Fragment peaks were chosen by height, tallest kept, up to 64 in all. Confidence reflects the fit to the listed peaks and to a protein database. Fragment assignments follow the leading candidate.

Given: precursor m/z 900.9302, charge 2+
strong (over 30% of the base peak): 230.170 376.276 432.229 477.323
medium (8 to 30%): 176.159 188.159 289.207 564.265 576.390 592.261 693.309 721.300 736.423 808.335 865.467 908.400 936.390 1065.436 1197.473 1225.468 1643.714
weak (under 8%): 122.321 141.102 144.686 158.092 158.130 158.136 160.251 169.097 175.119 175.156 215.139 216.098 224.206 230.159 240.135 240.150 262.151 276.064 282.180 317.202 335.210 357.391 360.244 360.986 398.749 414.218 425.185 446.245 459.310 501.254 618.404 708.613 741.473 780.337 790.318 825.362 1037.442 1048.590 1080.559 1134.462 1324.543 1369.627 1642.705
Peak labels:
376.276 → y1
477.323 → y2
576.390 → y3
736.423 → y4
865.467 → y5
1080.559 → y7
1369.627 → y9
317.202 → b1
432.229 → b2
592.261 → b3
721.300 → b4
808.335 → b5
936.390 → b6
1065.436 → b7
1225.468 → b8
1324.543 → b9
459.310 → y2-H2O
414.218 → b2-H2O
790.318 → b5-H2O
289.207 → a1
564.265 → a3
693.309 → a4
780.337 → a5
908.400 → a6
1037.442 → a7
1197.473 → a8
216.098 → int(SQ)
276.064 → int(DC[Carbamidomethyl])
230.170 → tag ion
Rank 1: [TMT6plex]-SDC[Carbamidomethyl]ESQEC[Carbamidomethyl]VTK[TMT6plex], probability 0.99
PTMs: a TMT 6/10/11-plex tag on the N-terminus, carbamidomethylation on C3, carbamidomethylation on C8 and a TMT 6/10/11-plex tag on K11
Chemical formula: C66[13C]8H123N17[15N]2O28S2
Theoretical neutral mass: 1799.8435 Da
Error: +1.3 ppm
Bond coverage: 10 of 10
From protein: LanC-like protein 2 (LANCL2, Q9NS86)
Location: 167-177
Species: Homo sapiens
Observed mass: 1799.846 Da
Order not shown by the fragments: none

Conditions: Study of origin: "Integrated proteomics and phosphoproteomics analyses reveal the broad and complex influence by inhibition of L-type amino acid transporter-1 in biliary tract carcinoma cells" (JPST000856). Sample source (organism): Homo sapiens. Cleavage enzyme: trypsin. Measured on Q Exactive.